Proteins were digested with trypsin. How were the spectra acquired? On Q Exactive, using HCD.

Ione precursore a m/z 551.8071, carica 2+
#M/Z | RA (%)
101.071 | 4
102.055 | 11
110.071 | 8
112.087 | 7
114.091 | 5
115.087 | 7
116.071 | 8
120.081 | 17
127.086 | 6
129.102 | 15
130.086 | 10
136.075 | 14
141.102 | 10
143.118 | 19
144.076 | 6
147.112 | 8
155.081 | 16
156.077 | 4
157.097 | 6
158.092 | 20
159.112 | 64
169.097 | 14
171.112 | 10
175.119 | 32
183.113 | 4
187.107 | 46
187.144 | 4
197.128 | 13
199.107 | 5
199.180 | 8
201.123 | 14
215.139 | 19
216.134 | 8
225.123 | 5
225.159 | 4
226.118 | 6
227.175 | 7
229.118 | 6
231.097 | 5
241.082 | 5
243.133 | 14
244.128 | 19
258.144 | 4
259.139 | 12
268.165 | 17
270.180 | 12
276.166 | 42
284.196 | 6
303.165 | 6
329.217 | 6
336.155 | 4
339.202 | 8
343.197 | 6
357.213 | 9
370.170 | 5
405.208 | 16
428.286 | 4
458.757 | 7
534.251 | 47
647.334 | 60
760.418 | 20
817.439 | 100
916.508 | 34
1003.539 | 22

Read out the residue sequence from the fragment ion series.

The precursor is at m/z 551.8071, its charge is 2+, and its neutral mass is 1101.600 Da.

y ladder (C-terminus first), start = water + proton (19.018):
y1 175.119: +156.101 = R
y2 276.166: +101.047 = T
y3 405.208: +129.042 = E
y4 534.251: +129.043 = E
y5 647.334: +113.083 = L/I
y6 760.418: +113.084 = L/I
y7 817.439: +57.021 = G
y8 916.508: +99.069 = V
y9 1003.539: +87.031 = S
Whole peptide (MH+) minus the last y ion: 99.07 = V

b series, N-terminal residue first, counted from a proton (1.007):
b2 187.107: +186.100 = perhaps S + V (order unknown)
b? 343.197: +156.090 = perhaps R, or G + V (order unknown)

Spectrum assigned to VSVGLIEETR (calc. 1101.603 Da). The steps do not tell L from I, so the letters chosen there are not shown by the ladders.

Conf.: 99%
Fragment ions: 102.06 imm E, 112.09 imm R-NH3, 129.10 int VG-CO, 143.12 int GL-CO, 157.10 int VG, 158.09 y1-NH3, 159.11 a2, 169.10 b2-H2O, 171.11 int GL, 175.12 y1, 187.11 b2, 199.18 int LI-CO, 215.14 int IE-CO, 225.12 int IE-H2O, 226.12 int SVG-H2O, 227.18 int LI, 231.10 int ET, 243.13 int IE, 244.13 int SVG, 259.14 y2-NH3, 268.17 b3-H2O, 270.18 int VGL, 276.17 y2, 284.20 int GLI, 343.20 b4, 357.21 int SVGL, 405.21 y3, 458.76 y8(2+), 534.25 y4, 647.33 y5, 760.42 y6, 817.44 y7, 916.51 y8, 1003.54 y9